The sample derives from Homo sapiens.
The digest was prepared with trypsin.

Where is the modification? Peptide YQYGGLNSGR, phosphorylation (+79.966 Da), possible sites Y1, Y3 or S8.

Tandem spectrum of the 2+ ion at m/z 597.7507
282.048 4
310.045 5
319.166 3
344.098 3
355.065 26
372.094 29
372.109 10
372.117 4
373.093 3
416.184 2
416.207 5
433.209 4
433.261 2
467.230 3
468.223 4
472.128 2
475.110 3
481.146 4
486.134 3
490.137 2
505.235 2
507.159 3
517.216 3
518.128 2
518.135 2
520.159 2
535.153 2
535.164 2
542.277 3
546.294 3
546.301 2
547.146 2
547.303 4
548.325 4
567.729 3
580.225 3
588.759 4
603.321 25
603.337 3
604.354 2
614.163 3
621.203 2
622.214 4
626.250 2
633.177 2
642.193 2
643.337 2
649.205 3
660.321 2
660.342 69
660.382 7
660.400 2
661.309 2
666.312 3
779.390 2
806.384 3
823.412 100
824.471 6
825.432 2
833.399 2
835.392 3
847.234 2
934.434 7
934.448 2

Site assignment: Y1 (Y(+79.97)QYGGLNSGR). The site that agrees with b2 at 372.094 and y8 at 823.412 is Y1 and not Y3. It is Y1, and not S8, that fits b2 at 372.094, y7 at 660.342 and y8 at 823.412.

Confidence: secure
Assignments:
433.21	y4
546.30	y5
603.32	y6
660.34	y7
823.41	y8
372.09	b2
535.16	b3
649.21	b5
416.18	y4-NH3
806.38	y8-NH3
934.43	y9-NH3
467.23	y9-H2O 2+
355.07	b2-NH3
518.14	b3-NH3
344.10	a2
507.16	a3